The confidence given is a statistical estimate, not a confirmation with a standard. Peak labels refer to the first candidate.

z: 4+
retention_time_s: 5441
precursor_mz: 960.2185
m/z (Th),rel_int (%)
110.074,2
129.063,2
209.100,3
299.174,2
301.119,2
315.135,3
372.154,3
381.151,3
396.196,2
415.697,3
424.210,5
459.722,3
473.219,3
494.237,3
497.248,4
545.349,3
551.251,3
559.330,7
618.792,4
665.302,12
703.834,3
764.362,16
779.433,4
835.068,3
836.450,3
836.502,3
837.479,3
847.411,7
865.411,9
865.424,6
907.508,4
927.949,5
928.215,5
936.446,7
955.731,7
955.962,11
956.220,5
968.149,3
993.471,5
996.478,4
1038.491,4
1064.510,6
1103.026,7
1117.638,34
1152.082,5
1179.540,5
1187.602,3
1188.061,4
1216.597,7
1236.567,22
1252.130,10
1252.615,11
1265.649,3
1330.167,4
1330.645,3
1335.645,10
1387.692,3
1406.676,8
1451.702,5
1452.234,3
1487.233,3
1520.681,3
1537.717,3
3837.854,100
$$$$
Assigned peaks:
- Imm-H, 110.074
- b2, 209.100
- ANI internal, 299.174
- b4, 381.151
- b9-H2O²⁺, 424.210
- b10-H2O²⁺, 459.722
- b5, 494.237
- b11²⁺, 497.248
- y5, 545.349
- b6, 551.251
- y11²⁺, 559.330
- b14²⁺, 618.792
- b7, 665.302
- b16²⁺, 703.834
- b8, 764.362
- y21³⁺, 835.068
- b9-H2O, 847.411
- b9, 865.411
- y9, 907.508
- b10, 936.446
- precursor-H2O⁴⁺, 955.731
- precursor-NH3⁴⁺, 955.962
- precursor-NH3⁴⁺ iso1, 956.220
- y26³⁺, 968.149
- b11, 993.471
- y16²⁺, 996.478
- b12, 1064.510
- y18²⁺, 1103.026
- y11, 1117.638
- b13, 1179.540
- y20²⁺, 1216.597
- b14, 1236.567
- y21²⁺, 1252.130
- y23²⁺, 1330.167
- b15, 1335.645
- y24²⁺, 1387.692
- b16, 1406.676
- y26²⁺, 1451.702
- y27²⁺, 1487.233
- b17, 1520.681
- y28²⁺, 1537.717
- precursor, 3837.854
Peptide candidates:
1. HAGDLGNVTAGADGVANINVTDC[Glutathione]HIPLAGPHSIIGR - likely
Neutral mass: 3836.845 Da

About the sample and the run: Digestion protease: trypsin. The instrument used was TripleTOF 5600.